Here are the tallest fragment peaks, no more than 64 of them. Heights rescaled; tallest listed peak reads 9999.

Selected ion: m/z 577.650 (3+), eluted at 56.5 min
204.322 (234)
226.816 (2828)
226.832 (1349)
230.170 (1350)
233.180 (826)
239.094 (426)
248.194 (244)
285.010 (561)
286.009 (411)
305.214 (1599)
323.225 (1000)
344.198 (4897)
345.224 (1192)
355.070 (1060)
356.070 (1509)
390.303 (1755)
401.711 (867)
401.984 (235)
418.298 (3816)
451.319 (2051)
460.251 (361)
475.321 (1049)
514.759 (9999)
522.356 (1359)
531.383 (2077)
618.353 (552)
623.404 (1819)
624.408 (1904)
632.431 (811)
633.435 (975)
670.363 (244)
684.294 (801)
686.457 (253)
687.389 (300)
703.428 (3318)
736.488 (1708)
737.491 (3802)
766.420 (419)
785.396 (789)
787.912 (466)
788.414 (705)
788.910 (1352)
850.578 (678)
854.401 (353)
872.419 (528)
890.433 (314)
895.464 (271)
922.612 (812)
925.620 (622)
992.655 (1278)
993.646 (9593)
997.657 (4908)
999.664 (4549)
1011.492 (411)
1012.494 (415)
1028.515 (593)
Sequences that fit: {"[TMTpro]-GILDPEDARDAVR": 0.98}
Modified residues: a TMTpro tag on the N-terminus | Molecular formula: C67[13C]7H124N20[15N]2O25 | Theoretical neutral mass: 1729.9284 Da | Intensity explained: 30% | Bond coverage: 6 of 12 | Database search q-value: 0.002 | Residues the ladder does not order: G1-I2, L3-D4, P5-E6, A8-R9, A11-R13
Ions assigned: 514.759 = y9(2+), 344.198 = y6(2+), 703.428 = b4, 305.214 = cleaved tag, 345.224 = y3, 475.321 = b2, 401.711 = y7(2+), 684.294 = int. PEDARD, 785.396 = y7-NH3, 1028.515 = y9, 1012.494 = y9-NH3 M+1, 1011.492 = y9-NH3, 460.251 = y4, 687.389 = y6, 670.363 = y6-NH3

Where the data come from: Enzymatic digestion was performed using trypsin. What were the spectra measured on? Orbitrap Fusion Lumos.